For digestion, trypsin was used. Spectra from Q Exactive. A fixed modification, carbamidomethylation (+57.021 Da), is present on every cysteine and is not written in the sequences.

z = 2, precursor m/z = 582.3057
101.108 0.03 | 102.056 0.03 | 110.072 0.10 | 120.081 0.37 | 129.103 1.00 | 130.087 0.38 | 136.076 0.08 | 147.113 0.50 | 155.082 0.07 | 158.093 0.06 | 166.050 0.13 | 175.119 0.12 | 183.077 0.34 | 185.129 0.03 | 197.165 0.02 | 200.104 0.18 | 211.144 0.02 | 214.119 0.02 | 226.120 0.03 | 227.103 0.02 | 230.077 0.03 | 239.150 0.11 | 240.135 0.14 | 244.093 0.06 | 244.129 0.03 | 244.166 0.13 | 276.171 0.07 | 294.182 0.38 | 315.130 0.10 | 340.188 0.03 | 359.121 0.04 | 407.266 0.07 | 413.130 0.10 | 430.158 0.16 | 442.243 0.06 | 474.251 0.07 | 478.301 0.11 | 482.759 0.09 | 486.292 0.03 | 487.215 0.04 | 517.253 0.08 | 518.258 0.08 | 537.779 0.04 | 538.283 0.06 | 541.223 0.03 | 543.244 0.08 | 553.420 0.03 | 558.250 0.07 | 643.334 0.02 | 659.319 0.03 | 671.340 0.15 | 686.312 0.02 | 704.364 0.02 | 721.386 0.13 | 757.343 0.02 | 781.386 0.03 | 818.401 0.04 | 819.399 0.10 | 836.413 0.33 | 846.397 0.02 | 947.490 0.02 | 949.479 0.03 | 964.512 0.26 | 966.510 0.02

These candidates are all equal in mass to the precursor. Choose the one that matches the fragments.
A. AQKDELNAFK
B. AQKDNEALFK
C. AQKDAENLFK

Answer: B
The b and y ions that match come to 7 for A, 11 for B and 9 for C.

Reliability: confident
Ions assigned:
- immonium K, 101.108
- immonium E, 102.056
- immonium F, 120.081
- y(1)-H2O, 129.103
- y(1)-NH3, 130.087
- y(1), 147.113
- b(2)-NH3, 183.077
- int. AL, 185.129
- b(2), 200.104
- int. DN, 230.077
- int. NE, 244.093
- int. KD, 244.129
- y(2)-H2O, 276.171
- y(2), 294.182
- int. NEA, 315.130
- int. DNE, 359.121
- y(3), 407.266
- int. DNEA, 430.158
- y(8)-NH3++, 474.251
- y(4), 478.301
- y(8)++, 482.759
- int. KDNE, 487.215
- y(9)-H2O++, 537.779
- b(6), 686.312
- y(6)-NH3, 704.364
- y(6), 721.386
- b(7), 757.343
- y(7)-H2O, 818.401
- y(7), 836.413
- y(8)-NH3, 947.490
- y(8), 964.512